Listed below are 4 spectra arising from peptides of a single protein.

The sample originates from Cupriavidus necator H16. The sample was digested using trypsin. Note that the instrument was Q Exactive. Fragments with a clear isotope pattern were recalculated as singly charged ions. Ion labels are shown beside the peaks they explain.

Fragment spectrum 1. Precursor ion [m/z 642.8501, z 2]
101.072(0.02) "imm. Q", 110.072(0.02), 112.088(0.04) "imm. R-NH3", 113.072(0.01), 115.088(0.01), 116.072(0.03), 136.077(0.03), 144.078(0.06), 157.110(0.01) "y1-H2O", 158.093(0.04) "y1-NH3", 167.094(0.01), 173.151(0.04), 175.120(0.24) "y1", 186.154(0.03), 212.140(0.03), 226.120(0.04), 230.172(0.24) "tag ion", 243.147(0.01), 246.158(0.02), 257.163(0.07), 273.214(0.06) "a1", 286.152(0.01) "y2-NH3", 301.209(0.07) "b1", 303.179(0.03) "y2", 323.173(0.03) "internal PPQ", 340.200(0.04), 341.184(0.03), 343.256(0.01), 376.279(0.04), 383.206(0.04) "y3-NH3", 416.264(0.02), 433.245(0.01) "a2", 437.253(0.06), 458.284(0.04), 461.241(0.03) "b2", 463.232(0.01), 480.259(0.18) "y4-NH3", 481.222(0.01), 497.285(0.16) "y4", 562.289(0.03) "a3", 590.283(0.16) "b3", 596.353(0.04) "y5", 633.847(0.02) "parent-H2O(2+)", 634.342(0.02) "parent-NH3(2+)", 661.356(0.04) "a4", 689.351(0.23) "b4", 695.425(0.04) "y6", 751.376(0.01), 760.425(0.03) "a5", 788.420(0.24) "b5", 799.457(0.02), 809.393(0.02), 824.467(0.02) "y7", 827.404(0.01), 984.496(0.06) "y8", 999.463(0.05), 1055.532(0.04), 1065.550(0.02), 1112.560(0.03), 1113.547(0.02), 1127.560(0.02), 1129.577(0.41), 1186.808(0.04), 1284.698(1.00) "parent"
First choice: (+229.16)-AC(+57.02)EVVPPQR
Confidence: 99%

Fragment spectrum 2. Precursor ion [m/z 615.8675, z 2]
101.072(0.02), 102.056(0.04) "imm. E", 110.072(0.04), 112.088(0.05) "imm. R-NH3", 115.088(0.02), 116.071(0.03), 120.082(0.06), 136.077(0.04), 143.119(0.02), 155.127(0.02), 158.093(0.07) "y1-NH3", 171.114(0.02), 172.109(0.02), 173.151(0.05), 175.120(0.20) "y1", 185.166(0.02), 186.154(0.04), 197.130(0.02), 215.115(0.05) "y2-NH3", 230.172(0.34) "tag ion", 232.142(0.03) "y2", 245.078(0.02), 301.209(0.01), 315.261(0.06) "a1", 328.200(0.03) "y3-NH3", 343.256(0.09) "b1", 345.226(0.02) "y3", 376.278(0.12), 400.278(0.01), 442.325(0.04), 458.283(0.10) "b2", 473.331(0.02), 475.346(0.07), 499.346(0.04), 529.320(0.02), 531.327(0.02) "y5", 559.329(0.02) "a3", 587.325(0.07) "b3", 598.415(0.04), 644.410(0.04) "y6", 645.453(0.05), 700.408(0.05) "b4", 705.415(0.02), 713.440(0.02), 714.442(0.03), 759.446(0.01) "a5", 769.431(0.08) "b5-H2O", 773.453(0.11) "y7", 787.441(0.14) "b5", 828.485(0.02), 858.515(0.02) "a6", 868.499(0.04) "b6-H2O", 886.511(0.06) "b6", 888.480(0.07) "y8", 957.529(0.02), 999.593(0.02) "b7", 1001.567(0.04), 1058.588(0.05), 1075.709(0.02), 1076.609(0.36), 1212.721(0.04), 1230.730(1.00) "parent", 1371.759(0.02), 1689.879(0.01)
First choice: (+229.16)-LDELSVLGR
Confidence: 99%

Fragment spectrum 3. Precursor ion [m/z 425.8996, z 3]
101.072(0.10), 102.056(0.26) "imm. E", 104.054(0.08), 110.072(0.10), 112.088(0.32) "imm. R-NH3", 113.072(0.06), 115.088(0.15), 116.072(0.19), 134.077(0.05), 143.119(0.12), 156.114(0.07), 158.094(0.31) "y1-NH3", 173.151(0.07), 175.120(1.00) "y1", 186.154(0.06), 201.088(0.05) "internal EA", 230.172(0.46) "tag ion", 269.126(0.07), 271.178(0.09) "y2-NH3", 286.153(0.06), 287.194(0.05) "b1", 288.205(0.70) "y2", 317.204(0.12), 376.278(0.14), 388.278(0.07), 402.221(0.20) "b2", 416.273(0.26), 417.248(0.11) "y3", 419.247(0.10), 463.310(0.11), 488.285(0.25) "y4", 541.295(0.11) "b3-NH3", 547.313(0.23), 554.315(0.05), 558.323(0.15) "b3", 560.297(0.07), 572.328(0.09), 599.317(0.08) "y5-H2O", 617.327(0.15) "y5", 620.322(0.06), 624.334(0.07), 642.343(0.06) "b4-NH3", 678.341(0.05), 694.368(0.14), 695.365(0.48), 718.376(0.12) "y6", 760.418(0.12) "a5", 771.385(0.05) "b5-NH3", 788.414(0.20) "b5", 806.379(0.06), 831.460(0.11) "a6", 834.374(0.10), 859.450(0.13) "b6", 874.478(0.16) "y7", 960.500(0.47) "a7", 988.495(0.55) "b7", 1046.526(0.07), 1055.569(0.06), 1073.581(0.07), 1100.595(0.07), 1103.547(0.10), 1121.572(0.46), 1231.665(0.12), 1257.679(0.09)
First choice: (+229.16)-GDRTEAELR
Confidence: 99%

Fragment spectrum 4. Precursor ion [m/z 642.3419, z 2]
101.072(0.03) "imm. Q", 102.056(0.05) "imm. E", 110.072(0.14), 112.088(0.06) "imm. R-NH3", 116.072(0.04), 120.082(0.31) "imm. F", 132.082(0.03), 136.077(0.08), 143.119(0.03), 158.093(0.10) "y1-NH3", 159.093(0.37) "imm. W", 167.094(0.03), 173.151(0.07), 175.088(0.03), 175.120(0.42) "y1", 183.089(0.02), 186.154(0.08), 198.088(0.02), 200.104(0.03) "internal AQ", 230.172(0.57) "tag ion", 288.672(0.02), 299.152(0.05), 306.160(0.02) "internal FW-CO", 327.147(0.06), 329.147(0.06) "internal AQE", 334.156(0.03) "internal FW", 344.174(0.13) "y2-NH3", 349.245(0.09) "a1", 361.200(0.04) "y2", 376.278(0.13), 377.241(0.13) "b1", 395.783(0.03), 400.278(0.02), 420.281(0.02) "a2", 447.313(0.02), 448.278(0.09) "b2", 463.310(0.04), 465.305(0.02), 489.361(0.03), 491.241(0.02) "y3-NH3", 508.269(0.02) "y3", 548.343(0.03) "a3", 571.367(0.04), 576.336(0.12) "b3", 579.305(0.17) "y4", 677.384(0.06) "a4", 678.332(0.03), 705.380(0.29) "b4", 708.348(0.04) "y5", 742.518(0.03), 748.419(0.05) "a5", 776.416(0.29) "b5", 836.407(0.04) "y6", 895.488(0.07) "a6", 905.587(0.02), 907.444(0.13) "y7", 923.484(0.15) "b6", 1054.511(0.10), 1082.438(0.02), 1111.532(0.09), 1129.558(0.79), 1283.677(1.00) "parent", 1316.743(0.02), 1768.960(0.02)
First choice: (+229.16)-FAQEAFWR
Confidence: 99%

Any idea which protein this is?
5-methyltetrahydropteroyltriglutamate--homocysteine methyltransferase (metE, Q0K0V6).

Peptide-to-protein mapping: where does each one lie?
FAQEAFWR (20-27), GDRTEAELR (28-36), LDELSVLGR (351-359), ACEVVPPQR (712-720).

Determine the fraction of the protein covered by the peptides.
Covered: 35 of 792 residues = 4%.